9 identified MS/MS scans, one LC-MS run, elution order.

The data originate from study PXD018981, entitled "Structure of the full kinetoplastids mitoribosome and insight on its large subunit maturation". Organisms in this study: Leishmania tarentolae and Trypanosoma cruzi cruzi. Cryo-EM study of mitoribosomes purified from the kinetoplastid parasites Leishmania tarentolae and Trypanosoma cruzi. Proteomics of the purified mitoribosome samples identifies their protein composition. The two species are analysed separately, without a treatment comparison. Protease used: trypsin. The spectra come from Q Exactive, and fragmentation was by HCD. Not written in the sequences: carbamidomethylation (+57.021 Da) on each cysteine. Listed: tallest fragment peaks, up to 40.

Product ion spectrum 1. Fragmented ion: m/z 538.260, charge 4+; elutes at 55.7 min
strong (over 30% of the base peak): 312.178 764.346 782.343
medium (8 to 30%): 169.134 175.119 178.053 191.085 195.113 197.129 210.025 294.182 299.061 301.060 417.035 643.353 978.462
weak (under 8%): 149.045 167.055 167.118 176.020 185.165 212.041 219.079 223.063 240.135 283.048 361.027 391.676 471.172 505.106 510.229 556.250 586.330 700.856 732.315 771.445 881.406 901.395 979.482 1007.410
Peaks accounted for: 175.12 is y1+, 191.09 is a2+, 643.35 is y6+, 586.33 is y5+, 219.08 is b2+, 1007.41 is b9+, 771.45 is y7+
Putative peptide: SMEERTTDGVSGEKGPLNSR (90%)

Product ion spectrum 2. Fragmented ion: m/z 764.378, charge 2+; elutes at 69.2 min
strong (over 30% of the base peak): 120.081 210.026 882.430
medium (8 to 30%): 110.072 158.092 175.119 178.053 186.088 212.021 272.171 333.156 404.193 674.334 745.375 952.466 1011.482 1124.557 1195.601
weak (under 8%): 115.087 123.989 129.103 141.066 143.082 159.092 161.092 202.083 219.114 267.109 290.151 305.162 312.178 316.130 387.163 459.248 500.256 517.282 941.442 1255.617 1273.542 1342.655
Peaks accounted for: 120.08 is immonium F, 882.43 is y7+, 333.16 is b3+, 186.09 is b2+, 1011.48 is y8+, 158.09 is a2+, 175.12 is y1+, 745.38 is y6+, 1195.60 is y10+, 404.19 is b4+, 110.07 is immonium H, 1124.56 is y9+, 674.33 is y5+, 1342.66 is y11+, 312.18 is y2+, 305.16 is a3+, 517.28 is b5+, 387.16 is b4-NH3+, 459.25 is y3+, 219.11 is internal-AF, 316.13 is b3-NH3+, 267.11 is internal-EH, 941.44 is b9+, 500.26 is b5-NH3+, 290.15 is internal-AFA
Putative peptide: NAFALEHASQFHR (99%)

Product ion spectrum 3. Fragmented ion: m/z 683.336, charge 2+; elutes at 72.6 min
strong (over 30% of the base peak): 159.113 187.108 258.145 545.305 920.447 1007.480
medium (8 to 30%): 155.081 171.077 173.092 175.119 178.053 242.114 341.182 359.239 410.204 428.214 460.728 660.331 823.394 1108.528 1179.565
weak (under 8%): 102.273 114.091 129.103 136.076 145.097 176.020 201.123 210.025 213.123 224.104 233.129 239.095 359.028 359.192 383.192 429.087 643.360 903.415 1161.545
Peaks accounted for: 920.45 is y8+, 159.11 is a2+, 187.11 is b2+, 1007.48 is y9+, 545.31 is y5+, 258.15 is b3+, 1179.57 is y11+, 1108.53 is y10+, 428.21 is b5-H2O+, 173.09 is internal-AT, 460.73 is y8++, 823.39 is y7+, 660.33 is y6+, 175.12 is y1+, 341.18 is b4-H2O+, 155.08 is internal-AT-H2O, 359.24 is y3+, 359.19 is b4+, 136.08 is immonium Y, 145.10 is internal-AT-CO, 903.42 is y8-NH3+, 1161.55 is y11-H2O+
Putative peptide: SVATSPYDGEALR (99%)

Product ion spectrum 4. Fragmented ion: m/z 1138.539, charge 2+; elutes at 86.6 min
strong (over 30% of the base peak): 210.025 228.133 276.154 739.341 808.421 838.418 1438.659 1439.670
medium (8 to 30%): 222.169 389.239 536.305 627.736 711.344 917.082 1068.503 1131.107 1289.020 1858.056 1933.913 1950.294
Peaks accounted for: 1439.67 is y14+ isotope, 739.34 is b7+, 276.15 is y2+, 1438.66 is y14+, 838.42 is b8+, 228.13 is b2+, 808.42 is y8+, 1068.50 is b10+, 536.31 is y4+, 389.24 is y3+, 711.34 is a7+
Putative peptide: VQSTDAHVTEVDADGSGAFLEK (90%)

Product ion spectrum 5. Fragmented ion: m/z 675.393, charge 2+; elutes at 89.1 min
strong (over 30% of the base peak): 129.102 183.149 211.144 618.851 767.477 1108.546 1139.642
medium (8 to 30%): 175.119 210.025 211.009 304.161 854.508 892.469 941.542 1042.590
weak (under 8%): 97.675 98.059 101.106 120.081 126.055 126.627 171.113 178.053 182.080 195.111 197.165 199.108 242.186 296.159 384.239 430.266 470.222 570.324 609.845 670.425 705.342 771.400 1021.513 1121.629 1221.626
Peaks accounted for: 1139.64 is y11+, 618.85 is y12++, 183.15 is a2+, 211.14 is b2+, 767.48 is y7+, 941.54 is y9+, 854.51 is y8+, 1042.59 is y10+, 175.12 is y1+, 171.11 is internal-PT-CO, 570.32 is y11++, 199.11 is internal-PT, 609.85 is y12-H2O++, 470.22 is internal-PPTSS, 296.16 is internal-PPT, 1121.63 is y11-H2O+, 670.43 is y6+, 384.24 is y7++, 195.11 is internal-PP
Putative peptide: LPPTSSPPLTLAR (99%)
Probably mixed in: KISEPVTCLFR (2+, m/z 675.37): 242.19 is b2+, 892.47 is y7+, 1021.51 is y8+, 1108.55 is y9+, 1221.63 is y10+

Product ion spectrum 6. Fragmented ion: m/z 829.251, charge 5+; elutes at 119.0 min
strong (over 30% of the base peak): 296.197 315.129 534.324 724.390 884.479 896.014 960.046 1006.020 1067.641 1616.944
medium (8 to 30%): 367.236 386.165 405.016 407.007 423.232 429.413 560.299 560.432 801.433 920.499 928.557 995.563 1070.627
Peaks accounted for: 1067.64 is y8+, 315.13 is internal-AAGD, 896.01 is y15++, 884.48 is b16++, 296.20 is internal-PVV, 1006.02 is b19++, 534.32 is y8++, 960.05 is y17++, 1070.63 is b9+, 367.24 is internal-APVV, 801.43 is b7+, 560.30 is b5+, 995.56 is y18++, 423.23 is b4+
Putative peptide: TALHHQLLRPAVTEEAAGDAAAGAPVVALEDPRLQELRR (90%)

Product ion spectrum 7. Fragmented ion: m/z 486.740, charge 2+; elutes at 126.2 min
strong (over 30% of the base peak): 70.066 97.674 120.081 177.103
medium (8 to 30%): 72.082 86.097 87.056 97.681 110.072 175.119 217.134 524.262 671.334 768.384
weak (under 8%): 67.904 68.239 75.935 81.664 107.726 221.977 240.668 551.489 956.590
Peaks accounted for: 70.07 is immonium P, 177.10 is a2+, 120.08 is immonium F, 768.38 is y5+, 671.33 is y4+, 175.12 is y1+, 524.26 is y3+
Putative peptide: GFPFWYR (99%)

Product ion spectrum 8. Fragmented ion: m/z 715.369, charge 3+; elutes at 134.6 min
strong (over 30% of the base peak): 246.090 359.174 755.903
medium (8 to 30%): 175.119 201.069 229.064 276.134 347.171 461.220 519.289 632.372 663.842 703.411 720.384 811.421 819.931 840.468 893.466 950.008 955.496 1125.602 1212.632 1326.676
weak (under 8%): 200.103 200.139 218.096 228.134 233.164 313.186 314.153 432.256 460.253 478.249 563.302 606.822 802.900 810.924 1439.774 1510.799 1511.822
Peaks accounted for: 246.09 is b2+, 359.17 is b3+, 755.90 is y14++, 893.47 is y16++, 840.47 is y7+, 811.42 is y15-NH3++, 819.93 is y15++, 720.38 is y13++, 1326.68 is y12+, 663.84 is y12++, 175.12 is y1+, 955.50 is y8+, 703.41 is y6+, 276.13 is internal-FQ, 229.06 is b2-NH3+, 519.29 is y4+, 1125.60 is y10+, 1212.63 is y11+, 347.17 is internal-FQA, 632.37 is y5+, 950.01 is y17++, 200.14 is internal-NL-CO, 810.92 is y15-H2O++, 606.82 is y11++, 478.25 is y8++, 228.13 is internal-NL, 200.10 is internal-QA, 432.26 is y3+, 1510.80 is y14+, 218.10 is a2+, 313.19 is internal-QAI, 460.25 is internal-LFQA, 563.30 is y10++
Putative peptide: MNLFQAINSGLDHALSKER (99%)

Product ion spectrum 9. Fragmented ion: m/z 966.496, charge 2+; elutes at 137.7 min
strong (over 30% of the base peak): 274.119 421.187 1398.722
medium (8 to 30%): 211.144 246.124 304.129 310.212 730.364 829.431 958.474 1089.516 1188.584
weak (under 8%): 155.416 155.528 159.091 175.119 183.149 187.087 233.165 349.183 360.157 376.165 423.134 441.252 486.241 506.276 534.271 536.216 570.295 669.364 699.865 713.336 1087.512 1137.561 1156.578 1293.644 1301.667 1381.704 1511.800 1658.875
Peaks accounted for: 274.12 is b2+, 1398.72 is y12+, 421.19 is b3+, 730.36 is y6+, 1089.52 is y9+, 246.12 is a2+, 211.14 is internal-IP, 1188.58 is y10+, 829.43 is y7+, 310.21 is internal-PLV, 958.47 is y8+, 183.15 is internal-IP-CO, 570.30 is internal-PLVME, 699.87 is y12++, 1301.67 is y11+, 669.36 is internal-PLVMEV, 1381.70 is y12-NH3+, 349.18 is y3+, 534.27 is b4+, 1511.80 is y13+, 713.34 is y6-NH3+, 486.24 is y4+, 506.28 is a4+, 360.16 is internal-VME, 175.12 is y1+, 441.25 is internal-PLVM, 159.09 is immonium W, 1658.88 is y14+
Putative peptide: SWFIPLVMEVPFHSSR (99%)